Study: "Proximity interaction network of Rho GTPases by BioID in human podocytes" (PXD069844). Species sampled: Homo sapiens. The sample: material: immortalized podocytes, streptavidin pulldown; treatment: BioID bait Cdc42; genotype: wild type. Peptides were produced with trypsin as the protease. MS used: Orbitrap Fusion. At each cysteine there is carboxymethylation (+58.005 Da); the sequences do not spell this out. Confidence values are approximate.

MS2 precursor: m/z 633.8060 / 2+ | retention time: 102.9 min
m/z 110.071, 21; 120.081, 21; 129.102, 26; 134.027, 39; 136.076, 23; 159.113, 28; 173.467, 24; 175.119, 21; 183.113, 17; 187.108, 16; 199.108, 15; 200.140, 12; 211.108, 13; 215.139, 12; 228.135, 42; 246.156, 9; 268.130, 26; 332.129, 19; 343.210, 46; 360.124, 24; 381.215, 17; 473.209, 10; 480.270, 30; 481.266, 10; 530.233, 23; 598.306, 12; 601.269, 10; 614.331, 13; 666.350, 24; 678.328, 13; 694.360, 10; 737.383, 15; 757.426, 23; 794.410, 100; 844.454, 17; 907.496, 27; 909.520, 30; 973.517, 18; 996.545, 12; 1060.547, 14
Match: [Formyl]-VACIGAWHPAR 90%
Elemental formula: C56H83N17O15S | Monoisotopic mass: 1265.5975 Da | Precursor error: -0.1 ppm | Matched intensity: 45% | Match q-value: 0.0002
Ion assignments: 110.071 (imm(H)); 175.119 (y1); 199.108 (b2); 246.156 (y2); 332.129 (a3); 343.210 (y3); 360.124 (b3); 473.209 (b4); 480.270 (y4); 530.233 (b5); 601.269 (b6); 666.350 (y5); 737.383 (y6); 794.410 (y7); 907.496 (y8)